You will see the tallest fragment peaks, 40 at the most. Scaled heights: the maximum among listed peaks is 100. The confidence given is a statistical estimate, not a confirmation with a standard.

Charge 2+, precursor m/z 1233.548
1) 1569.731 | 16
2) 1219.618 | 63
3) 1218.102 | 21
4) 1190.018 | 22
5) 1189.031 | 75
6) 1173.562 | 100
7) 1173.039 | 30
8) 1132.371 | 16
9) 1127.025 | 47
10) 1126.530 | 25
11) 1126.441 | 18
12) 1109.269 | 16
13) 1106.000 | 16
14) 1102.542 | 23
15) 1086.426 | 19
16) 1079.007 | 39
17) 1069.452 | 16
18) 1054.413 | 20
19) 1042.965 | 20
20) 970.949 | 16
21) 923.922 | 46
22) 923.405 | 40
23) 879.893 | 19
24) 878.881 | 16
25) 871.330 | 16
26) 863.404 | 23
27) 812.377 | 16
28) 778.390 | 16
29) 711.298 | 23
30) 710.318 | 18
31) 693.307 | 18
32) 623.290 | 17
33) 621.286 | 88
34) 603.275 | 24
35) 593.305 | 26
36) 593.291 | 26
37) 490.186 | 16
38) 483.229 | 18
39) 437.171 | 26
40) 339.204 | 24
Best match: SAYDALPSTTIVSM(+31.99)AC(+71.04)C(+71.04)ASGSTR (0.40); none of these (0.60)
Assigned peaks: 923.405 -> y17(2+) | 1190.018 -> y22(2+) | 437.171 -> b4 | 621.286 -> b6 | 1219.618 -> b12 | 970.949 -> y18-H2O(2+) | 490.186 -> b5-H2O | 603.275 -> b6-H2O | 1102.542 -> b11-H2O | 593.291 -> a6

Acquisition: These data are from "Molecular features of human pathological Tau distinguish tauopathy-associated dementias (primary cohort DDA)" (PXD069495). Species of origin: Homo sapiens. Conditions of this sample: material: cerebral cortex; clinical group: Alzheimer disease; extract: sarkosyl-insoluble fraction. The digesting enzyme was trypsin. Spectra were acquired on timsTOF Pro.